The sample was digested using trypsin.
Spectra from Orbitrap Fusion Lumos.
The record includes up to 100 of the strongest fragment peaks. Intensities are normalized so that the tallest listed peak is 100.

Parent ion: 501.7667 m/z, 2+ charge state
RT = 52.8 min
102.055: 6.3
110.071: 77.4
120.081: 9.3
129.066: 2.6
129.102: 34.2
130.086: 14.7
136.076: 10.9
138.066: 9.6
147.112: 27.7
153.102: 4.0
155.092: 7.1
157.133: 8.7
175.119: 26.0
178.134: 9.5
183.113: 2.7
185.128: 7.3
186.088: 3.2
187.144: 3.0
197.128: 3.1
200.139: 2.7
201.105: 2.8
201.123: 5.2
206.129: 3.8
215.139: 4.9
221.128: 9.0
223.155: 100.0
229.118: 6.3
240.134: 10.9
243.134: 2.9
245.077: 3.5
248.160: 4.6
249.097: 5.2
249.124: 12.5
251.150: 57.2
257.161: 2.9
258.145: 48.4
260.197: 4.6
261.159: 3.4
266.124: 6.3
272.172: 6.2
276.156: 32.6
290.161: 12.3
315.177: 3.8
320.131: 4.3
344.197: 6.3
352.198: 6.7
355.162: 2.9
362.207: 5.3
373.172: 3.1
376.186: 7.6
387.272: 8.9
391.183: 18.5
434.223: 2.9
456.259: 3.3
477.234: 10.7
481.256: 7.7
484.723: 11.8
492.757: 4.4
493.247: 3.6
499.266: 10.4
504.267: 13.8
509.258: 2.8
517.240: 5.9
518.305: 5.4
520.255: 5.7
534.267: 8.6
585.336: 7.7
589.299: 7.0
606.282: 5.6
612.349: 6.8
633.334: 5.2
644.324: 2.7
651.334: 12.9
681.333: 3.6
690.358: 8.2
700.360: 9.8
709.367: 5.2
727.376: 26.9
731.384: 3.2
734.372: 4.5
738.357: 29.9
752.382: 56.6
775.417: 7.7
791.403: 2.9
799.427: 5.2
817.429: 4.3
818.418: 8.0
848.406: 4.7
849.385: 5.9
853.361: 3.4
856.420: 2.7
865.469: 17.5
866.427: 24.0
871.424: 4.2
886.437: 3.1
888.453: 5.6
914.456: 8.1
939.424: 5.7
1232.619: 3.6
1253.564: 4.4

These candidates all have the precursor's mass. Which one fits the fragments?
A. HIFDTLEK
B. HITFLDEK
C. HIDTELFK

The answer is B.

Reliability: near certain, 99%
What each peak is:
102.055,imm(E)
110.071,imm(H)
120.081,imm(F)
129.102,y1-H2O
130.086,y1-NH3
147.112,y1
187.144,int IT-CO
197.128,int IT-H2O
201.123,int LD-CO
215.139,int IT
221.128,int TF-CO
223.155,a2
229.118,int LD
245.077,int DE
249.124,int TF
251.150,b2
258.145,y2-H2O
261.159,int FL
276.156,y2
344.197,int ITF-H2O
352.198,b3
362.207,int ITF
373.172,y3-H2O
376.186,int FLD
391.183,y3
477.234,int TFLD
481.256,b4-H2O
492.757,precursor-H2O^2+
499.266,b4
504.267,y4
612.349,b5
651.334,y5
709.367,b6-H2O
727.376,b6
734.372,y6-H2O
752.382,y6
856.420,b7
865.469,y7